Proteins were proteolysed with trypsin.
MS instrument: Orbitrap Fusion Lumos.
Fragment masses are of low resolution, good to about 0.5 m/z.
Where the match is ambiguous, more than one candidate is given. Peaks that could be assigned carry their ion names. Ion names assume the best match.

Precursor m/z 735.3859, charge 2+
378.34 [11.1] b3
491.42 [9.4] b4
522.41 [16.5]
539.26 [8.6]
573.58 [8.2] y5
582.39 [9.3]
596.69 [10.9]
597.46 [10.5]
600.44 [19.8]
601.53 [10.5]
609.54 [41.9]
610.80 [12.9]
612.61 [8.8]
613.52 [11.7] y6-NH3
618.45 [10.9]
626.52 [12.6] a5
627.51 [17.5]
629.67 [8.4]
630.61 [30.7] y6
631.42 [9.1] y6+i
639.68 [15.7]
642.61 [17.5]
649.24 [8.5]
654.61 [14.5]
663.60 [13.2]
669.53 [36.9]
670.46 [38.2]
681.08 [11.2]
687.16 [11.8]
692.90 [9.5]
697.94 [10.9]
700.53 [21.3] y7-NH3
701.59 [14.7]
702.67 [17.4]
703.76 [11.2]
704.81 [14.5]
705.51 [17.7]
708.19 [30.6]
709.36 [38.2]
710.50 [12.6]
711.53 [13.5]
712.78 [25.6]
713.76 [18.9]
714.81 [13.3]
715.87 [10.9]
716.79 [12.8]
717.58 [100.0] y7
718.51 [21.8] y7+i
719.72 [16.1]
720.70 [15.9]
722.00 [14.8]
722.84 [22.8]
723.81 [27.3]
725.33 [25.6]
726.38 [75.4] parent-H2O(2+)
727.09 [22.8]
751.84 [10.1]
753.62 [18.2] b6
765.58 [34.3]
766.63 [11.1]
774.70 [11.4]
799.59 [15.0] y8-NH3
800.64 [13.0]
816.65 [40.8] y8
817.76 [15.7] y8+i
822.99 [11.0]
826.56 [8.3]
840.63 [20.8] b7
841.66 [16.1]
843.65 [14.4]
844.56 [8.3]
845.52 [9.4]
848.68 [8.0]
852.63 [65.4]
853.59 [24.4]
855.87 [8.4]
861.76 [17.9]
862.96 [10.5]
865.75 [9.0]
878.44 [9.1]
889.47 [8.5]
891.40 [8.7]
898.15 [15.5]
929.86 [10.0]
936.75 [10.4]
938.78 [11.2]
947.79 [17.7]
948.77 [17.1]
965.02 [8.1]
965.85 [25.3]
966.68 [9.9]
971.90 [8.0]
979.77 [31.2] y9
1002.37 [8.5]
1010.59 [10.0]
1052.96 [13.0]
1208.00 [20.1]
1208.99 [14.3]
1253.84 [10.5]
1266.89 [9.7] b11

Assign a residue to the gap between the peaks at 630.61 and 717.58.
Observed 86.97, residue mass 87.03, matched to serine (S).

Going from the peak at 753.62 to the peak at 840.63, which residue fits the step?
Difference 87.01, in line with serine (S) (residue mass 87.03).

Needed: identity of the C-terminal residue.
K, lysine.

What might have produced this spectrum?
YVDLYVSGLQQGK
How sure: confident